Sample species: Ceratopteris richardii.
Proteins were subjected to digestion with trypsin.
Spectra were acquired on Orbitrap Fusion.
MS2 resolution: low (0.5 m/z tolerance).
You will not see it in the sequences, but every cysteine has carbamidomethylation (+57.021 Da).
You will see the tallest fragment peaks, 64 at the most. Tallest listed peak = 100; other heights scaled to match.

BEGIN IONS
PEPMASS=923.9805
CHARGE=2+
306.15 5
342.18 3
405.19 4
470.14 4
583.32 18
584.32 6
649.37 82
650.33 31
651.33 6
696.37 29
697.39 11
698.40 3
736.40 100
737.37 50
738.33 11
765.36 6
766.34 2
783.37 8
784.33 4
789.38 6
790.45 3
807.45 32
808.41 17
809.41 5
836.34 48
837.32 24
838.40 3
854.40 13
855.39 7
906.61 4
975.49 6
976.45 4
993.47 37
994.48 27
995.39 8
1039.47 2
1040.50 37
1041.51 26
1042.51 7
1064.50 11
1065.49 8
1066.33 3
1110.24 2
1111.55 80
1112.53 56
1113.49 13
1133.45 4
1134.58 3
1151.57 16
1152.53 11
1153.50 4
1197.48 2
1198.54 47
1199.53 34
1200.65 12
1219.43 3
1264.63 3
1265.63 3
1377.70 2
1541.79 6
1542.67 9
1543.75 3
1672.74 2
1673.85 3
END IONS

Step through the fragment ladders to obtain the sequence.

The neutral mass is 1845.946 Da for the 2+ precursor at m/z 923.9805.

Beginning at water plus a proton (19.018), read the y ions from the C-terminus:
y2 306.15: +287.13 = a gap that could be M + R, or T + W
y3 405.19: +99.04 = V
y5 649.37: +244.18 = a gap that could be D + E, or F + P, or L/I + M, or M(+15.99) + P
y6 736.40: +87.03 = S
y7 807.45: +71.05 = A
y8 993.47: +186.02 = W
y9 1064.50: +71.03 = A
y10 1151.57: +87.07 = S
y11 1264.63: +113.06 = L/I
y12 1377.70: +113.07 = L/I
Last y ion to whole peptide (MH+): 469.25 = a gap (residues unknown)

b fragments, read from the N-terminus, starting with one proton (1.007):
b? 342.18: +341.17 = a gap (residues unknown)
b? 470.14: +127.96 = K/Q
b? 583.32: +113.18 = L/I
b? 696.37: +113.05 = L/I
b? 783.37: +87.00 = S
b? 854.40: +71.03 = A
b? 1040.50: +186.10 = W
b? 1111.55: +71.05 = A
b? 1198.54: +86.99 = S
b? 1541.79: +343.25 = a gap (residues unknown)
b? 1672.74: +130.95 = M
Final b -> MH+ less water: 156.20 = R

Together the steps give <gap 341.17>(K/Q)LLSAWAS<gap 244.18>VMR, with each open stretch written as its mass. L is written for L/I.

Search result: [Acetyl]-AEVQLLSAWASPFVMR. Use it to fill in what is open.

341.17: [Acetyl]-AEV, 341.159 by calculation
244.18: PF, 244.121 by calculation
Total: 1845.945 Da calculated, 1845.946 Da from the precursor.

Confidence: 0.99
What each peak is:
  736.40 y6+
  649.37 y5+
  1111.55 b10+
  1112.53 b10+ iso1
  737.37 y6+ iso1
  836.34 b8-H2O+
  1198.54 b11+
  993.47 y8+
  1040.50 b9+
  1199.53 b11+ iso1
  807.45 y7+
  650.33 y5+ iso1
  696.37 b6+
  994.48 y8+ iso1
  1041.51 b9+ iso1
  837.32 b8-H2O+ iso1
  583.32 b5+
  808.41 y7+ iso1
  1151.57 y10+
  854.40 b8+
  697.39 b6+ iso1
  1152.53 y10+ iso1
  1064.50 y9+
  1065.49 y9+ iso1
  783.37 b7+
  855.39 b8+ iso1
  975.49 y8-H2O+
  584.32 b5+ iso1
  789.38 y7-H2O+
  1541.79 b14+
  765.36 b7-H2O+
  306.15 y2+
  470.14 b4+
  784.33 b7+ iso1
  405.19 y3+
  1133.45 y10-H2O+
  1264.63 y11+
  1265.63 y11+ iso1
  342.18 b3+
  1673.85 b15+ iso1
  1672.74 b15+
  1377.70 y12+